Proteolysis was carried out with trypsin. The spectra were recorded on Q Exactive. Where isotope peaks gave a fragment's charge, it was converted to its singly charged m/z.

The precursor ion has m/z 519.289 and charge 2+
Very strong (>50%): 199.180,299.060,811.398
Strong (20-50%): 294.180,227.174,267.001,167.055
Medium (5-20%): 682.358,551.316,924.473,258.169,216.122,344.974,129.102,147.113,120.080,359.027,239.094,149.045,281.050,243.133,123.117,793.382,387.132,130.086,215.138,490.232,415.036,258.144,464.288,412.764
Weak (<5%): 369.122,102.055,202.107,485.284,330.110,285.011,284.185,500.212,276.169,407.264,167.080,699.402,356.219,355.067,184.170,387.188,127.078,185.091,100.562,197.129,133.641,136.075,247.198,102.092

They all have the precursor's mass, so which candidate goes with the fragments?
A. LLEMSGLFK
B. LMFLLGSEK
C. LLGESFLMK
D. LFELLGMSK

Choose A, LLEMSGLFK. Counting the matched b and y ions gives 10 for A, 2 for B, 4 for C and 2 for D.

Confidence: 99%
Peak identities: 199.180 [a2], 811.398 [y7], 294.180 [y2], 227.174 [b2], 682.358 [y6], 551.316 [y5], 924.473 [y8], 129.102 [y1-18], 147.113 [y1], 120.080 [immonium F], 243.133 [internal LE], 793.382 [y7-18], 130.086 [y1-17], 215.138 [internal LE-28], 258.144 [internal SGL], 464.288 [y4], 102.055 [immonium E], 276.169 [y2-18], 407.264 [y3], 356.219 [b3]